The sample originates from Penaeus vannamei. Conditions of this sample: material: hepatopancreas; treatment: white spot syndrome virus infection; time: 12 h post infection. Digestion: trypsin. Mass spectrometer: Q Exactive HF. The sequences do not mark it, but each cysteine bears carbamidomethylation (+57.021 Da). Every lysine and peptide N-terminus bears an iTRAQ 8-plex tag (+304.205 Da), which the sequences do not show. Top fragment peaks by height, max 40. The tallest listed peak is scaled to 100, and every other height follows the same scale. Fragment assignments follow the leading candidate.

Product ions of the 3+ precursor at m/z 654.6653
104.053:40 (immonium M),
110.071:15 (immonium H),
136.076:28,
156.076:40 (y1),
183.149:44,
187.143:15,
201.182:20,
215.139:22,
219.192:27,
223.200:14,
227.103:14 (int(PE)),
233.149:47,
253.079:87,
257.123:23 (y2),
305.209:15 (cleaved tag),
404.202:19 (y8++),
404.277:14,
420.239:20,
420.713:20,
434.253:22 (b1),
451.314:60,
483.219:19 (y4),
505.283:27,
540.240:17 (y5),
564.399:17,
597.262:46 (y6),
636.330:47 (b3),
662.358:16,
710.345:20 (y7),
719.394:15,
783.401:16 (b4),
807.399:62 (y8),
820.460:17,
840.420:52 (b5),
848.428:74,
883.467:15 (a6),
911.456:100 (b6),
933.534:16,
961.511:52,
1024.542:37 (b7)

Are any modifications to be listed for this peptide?
None.

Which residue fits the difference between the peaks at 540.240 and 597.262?
With a residue mass of 57.021, glycine (G) matches the gap of 57.022.

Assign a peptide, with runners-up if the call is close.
{"EAMFGALMPLGGPETH": "very high, 99%"}

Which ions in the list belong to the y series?
y1, y2, y4, y5, y6, y7 and y8.

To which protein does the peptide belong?
Malate dehydrogenase (C7M84_003614, A0A3R7PNK7), residues 324 to 339.

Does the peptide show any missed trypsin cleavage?
Zero.